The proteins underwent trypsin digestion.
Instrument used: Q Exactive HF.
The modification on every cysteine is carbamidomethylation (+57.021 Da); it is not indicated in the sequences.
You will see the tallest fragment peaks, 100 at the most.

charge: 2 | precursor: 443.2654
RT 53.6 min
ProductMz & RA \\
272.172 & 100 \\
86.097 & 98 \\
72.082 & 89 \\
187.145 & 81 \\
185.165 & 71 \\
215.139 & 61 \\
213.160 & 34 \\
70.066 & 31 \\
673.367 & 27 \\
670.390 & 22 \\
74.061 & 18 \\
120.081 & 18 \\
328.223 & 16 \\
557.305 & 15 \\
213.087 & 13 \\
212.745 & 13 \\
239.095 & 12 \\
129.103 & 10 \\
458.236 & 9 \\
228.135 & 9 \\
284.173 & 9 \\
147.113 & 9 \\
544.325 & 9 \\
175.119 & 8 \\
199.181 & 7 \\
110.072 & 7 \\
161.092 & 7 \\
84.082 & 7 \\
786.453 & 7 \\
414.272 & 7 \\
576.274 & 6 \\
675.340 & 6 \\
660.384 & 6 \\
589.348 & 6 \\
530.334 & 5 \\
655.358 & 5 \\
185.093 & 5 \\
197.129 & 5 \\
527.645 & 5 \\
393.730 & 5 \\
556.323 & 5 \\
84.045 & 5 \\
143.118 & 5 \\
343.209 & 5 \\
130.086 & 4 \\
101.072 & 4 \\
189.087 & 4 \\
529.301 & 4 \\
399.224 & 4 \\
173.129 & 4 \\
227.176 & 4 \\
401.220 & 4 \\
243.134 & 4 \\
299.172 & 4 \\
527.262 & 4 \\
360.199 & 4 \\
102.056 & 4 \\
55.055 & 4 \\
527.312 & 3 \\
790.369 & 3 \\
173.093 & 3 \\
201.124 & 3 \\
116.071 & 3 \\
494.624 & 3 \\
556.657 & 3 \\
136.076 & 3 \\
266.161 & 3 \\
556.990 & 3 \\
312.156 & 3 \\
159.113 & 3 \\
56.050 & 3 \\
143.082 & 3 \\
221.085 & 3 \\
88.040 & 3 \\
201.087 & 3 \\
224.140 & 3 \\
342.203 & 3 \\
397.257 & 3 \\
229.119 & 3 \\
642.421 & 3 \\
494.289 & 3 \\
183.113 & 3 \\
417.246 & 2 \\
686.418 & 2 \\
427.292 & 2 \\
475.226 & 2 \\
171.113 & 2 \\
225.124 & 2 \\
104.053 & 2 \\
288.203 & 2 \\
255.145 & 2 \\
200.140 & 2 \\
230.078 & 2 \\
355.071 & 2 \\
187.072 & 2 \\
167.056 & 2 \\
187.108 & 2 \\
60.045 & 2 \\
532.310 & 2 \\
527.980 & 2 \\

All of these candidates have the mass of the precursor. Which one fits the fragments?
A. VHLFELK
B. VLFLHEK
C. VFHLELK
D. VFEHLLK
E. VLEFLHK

Answer E: VLEFLHK.

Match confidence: confident
Fragment matches:
86.097,imm L/I
72.082,imm V
185.165,a2
213.160,b2
673.367,y5
120.081,imm F
129.103,y1-H2O
284.173,y2
147.113,y1
544.325,y4
110.072,imm H
84.082,imm K-NH3
786.453,y6
655.358,y5-H2O
393.730,y6^2
84.045,imm E-H2O
130.086,y1-NH3
527.262,int. EFLH
102.056,imm E
266.161,y2-H2O
342.203,b3
397.257,y3
Further peaks fit a co-eluting peptide: TLLVADPR (2+, m/z 442.76): y1 175.119, b2 215.139, y2 272.172, b3 328.223, b4 427.292, y4 458.236, y5 557.305, y6 670.390